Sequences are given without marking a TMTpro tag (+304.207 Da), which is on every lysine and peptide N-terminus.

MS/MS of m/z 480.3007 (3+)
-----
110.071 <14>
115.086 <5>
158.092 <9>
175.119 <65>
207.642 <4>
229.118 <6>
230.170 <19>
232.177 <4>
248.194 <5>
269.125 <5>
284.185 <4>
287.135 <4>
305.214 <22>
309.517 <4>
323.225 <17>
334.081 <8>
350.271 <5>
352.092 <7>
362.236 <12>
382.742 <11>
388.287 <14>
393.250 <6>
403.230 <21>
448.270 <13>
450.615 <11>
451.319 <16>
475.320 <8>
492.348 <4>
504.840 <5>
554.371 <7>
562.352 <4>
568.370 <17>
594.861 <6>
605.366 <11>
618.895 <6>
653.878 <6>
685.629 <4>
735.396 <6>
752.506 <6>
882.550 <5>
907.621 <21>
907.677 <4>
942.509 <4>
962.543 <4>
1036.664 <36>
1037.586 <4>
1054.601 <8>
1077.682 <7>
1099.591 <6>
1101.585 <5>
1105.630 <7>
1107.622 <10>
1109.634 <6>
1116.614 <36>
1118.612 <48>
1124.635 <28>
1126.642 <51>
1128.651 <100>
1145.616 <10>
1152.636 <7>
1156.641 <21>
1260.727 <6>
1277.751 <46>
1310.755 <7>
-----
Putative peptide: GLKEVER (very likely, 95%)
Modifications: only the fixed ones
Chemical formula: C51[13C]14H113N13[15N]4O18
Theoretical neutral mass: 1437.8801 Da
Precursor mass error: +0.1 ppm
From protein: Creatine kinase S-type, mitochondrial (Ckmt2, Q6P8J7)
Taxon: Mus musculus
Order taken from the database: none
What each peak is:
158.092	y1-NH3+
175.119	y1+
287.135	y2-NH3+
305.214	intact tag
362.236	b1+
403.230	y3+
475.320	b2+
568.370	b5++
907.621	b3+
1036.664	b4+

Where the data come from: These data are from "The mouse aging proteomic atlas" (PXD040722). Species of origin: Mus musculus. Experimental condition: strain: C57BL/6J; genotype: wild type; mixed in run: ages 6, 15, 24 and 30 months. Peptides were generated by digestion with trypsin. These spectra were measured on Orbitrap Fusion Lumos.